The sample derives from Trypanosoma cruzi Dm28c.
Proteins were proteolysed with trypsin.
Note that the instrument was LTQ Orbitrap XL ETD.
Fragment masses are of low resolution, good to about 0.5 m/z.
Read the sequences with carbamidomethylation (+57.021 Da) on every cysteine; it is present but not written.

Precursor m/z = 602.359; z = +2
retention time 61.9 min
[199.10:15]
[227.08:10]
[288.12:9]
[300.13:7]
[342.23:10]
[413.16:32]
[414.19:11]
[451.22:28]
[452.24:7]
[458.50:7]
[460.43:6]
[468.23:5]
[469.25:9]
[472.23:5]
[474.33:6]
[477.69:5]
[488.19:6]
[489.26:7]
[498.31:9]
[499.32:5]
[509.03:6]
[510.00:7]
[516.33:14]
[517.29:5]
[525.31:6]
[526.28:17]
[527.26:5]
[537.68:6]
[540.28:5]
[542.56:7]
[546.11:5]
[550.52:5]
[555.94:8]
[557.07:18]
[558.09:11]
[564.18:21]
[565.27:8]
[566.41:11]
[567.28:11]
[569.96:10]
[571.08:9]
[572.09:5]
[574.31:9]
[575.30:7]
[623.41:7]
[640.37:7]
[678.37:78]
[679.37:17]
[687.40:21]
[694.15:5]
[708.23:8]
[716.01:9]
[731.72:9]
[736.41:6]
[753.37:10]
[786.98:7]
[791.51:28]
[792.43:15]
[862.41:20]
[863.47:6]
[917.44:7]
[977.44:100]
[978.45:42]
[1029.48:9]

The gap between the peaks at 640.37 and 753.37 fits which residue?
With a residue mass of 113.08, leucine or isoleucine (L/I) matches the gap of 113.00.

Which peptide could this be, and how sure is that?
LIDAINLYLR (almost certain)

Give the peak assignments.
a2 = 199.10 | b2 = 227.08 | y2 = 288.12 | b3 = 342.23 | b4 = 413.16 | b4 M+1 = 414.19 | y3 = 451.22 | y3 M+1 = 452.24 | y8^2+ = 489.26 | b5 = 526.28 | b5 M+1 = 527.26 | y4 = 564.18 | y4 M+1 = 565.27 | b6-NH3 = 623.41 | b6 = 640.37 | y5 = 678.37 | y5 M+1 = 679.37 | b7-NH3 = 736.41 | b7 = 753.37 | y6 = 791.51 | y6 M+1 = 792.43 | y7 = 862.41 | y7 M+1 = 863.47 | y8 = 977.44 | y8 M+1 = 978.45 | b9 = 1029.48